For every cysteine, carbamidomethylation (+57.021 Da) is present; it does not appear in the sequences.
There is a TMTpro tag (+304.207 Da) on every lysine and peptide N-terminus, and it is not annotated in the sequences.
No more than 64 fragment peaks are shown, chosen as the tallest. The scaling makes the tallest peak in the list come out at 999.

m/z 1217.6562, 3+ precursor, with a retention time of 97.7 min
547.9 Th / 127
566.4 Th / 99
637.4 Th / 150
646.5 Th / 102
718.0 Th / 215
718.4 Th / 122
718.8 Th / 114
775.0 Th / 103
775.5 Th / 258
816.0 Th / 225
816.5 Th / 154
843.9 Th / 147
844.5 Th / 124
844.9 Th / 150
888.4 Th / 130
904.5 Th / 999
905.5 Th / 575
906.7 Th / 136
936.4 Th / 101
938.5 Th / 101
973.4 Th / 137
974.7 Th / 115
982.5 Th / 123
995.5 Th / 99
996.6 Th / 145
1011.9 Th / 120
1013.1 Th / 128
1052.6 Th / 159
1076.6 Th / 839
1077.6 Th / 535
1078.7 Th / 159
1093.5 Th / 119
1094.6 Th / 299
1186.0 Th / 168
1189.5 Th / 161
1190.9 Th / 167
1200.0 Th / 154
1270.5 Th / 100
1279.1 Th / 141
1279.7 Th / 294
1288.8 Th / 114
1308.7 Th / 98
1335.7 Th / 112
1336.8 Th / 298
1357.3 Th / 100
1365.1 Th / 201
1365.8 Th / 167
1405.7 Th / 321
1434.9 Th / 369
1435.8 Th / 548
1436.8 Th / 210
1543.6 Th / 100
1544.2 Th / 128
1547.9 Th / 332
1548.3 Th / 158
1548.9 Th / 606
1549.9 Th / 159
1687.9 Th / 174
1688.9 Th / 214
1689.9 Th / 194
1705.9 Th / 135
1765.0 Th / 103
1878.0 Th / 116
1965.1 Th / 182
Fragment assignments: y2 +DK at 566.4; y3 +A at 637.4; y6 +PGL at 904.5; y8 +GD at 1076.6; y9 +I at 1189.5; y11 +N[+0.9840]T at 1405.7; y14^2+ +PGA at 816.0; y15 +G at 1687.9; y15^2+ at 844.9; y16^2+ +S at 888.4; y20^2+ at 1052.6; y26^2+ at 1357.3; b3 +LID at 646.5; b4 +E at 775.5; b5 +Y at 938.5; b6 +G at 995.5; b7 +V at 1094.6; b9 +QL at 1335.7; b10 +V at 1434.9; b10^2+ at 718.0; b11 +I at 1547.9; b13 +SA at 1705.9; b16^2+ +GNS at 982.5; b29^2+ at 1543.6; b13-NH3 at 1688.9; y24^2+ or b23-H2O^2+ at 1279.1; y6 isotope at 905.5; y8 isotope at 1077.6; b13-NH3 isotope at 1689.9
Putative peptide: LIDEYGVQLVISAGNSGPGAN[+0.9840]TIGDPGLADK [85%] / another sequence or form [15%]
PTMs: deamidation on N21; Precursor mass error: +3.6 ppm; Matched intensity: 55%; From protein: Outer membrane stress sensor protease DegS (KY5_2774, A0A291Q840); Taxon: Streptomyces formicae; Residues whose order the peaks leave open: L1-D3, Q8-L9, S12-A13, G14-N15, P18-A20, N21-T22, G24-D25, P26-L28, D30-K31

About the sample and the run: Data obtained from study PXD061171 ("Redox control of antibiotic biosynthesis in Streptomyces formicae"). Material from Streptomyces formicae was analysed. Sample details: material: whole-cell biomass; medium: SFM agar; time: 5 days growth. The protease here was trypsin. Fragmentation: CID; instrument: Orbitrap Eclipse. Fragments were measured at unit resolution, so match them within 0.5 m/z.